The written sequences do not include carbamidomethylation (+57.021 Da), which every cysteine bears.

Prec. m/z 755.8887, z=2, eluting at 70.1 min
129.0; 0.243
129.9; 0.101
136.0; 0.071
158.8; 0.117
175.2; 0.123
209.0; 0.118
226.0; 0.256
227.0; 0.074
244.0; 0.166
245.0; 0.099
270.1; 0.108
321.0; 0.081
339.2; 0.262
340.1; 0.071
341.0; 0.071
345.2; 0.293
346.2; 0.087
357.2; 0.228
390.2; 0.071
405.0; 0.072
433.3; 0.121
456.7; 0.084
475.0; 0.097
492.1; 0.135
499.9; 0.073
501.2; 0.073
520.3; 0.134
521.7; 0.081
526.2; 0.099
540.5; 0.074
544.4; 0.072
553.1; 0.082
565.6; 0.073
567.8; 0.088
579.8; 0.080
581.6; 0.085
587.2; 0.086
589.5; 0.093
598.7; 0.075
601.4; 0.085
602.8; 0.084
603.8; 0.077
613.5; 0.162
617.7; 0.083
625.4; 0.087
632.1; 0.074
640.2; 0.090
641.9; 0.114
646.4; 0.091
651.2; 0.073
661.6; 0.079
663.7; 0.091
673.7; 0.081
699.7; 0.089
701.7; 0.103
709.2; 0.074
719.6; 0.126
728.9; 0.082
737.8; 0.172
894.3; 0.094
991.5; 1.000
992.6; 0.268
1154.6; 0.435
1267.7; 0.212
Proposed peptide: DKLYPFTWDAVR (near certain, 99%)
Modifications: none
Precursor mass error: +0.8 ppm
Bond coverage: 7 of 11
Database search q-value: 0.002
Source protein: Maltose/maltodextrin-binding periplasmic protein (malE, P0AEX9)
Protein positions: 113-124
Precursor neutral mass: 1509.763 Da
Cleavage: one end was not made by the enzyme
Order taken from the database: D1-K2, F6-T7, W8-D9, A10-V11
Ion assignments:
imm. Y 136.0
y1 175.2
b2-H2O 226.0
b2 244.0
b3-H2O 339.2
y3 345.2
b3 357.2
b7++ 433.3
b4 520.3
y5 646.4
y7 894.3
y8 991.5
y8 iso1 992.6
y9 1154.6
y10 1267.7

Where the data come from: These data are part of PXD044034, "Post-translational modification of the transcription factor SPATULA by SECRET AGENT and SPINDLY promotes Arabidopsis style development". Taxonomy: Arabidopsis thaliana. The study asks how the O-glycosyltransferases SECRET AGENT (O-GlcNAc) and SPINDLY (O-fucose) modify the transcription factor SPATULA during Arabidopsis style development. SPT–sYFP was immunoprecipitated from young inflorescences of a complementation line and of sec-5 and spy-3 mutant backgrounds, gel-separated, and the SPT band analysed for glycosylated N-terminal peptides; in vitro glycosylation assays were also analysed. Recorded for this sample: material: inflorescence. Enzyme used for proteolysis: trypsin. These are HCD spectra acquired on Orbitrap Fusion. The fragment scans are low resolution (about ±0.5 m/z).